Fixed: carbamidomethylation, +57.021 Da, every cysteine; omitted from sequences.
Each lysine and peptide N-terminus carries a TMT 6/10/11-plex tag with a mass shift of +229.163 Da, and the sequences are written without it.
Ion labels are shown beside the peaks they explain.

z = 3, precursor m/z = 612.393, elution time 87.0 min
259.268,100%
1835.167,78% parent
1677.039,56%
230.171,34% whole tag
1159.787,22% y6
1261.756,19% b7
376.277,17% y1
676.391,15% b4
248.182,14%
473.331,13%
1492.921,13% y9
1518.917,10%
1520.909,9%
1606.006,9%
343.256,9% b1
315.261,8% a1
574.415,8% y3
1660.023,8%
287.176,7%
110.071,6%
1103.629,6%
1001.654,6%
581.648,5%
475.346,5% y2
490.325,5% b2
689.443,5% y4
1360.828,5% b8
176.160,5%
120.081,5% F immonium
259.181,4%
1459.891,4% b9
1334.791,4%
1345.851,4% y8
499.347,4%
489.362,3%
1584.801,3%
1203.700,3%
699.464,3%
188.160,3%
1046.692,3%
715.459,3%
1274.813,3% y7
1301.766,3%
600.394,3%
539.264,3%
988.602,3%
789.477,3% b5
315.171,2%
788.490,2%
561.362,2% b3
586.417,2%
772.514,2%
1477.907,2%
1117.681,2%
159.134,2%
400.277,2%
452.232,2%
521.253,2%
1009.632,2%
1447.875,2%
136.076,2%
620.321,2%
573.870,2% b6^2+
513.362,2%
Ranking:
- LFADLKDVVK [99%]
PTMs: only the fixed ones; Theoretical neutral mass: 1834.1537 Da; Observed mass: 1834.157 Da

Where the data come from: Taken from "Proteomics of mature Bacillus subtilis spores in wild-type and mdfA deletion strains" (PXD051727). Sample: Bacillus subtilis PY79. The sample: strain: PY79; material: mature spores; extract: high pH reversed-phase peptide fraction; fraction: 7. Cleavage enzyme: trypsin. The mass spectrometer used for acquisition was Orbitrap Fusion.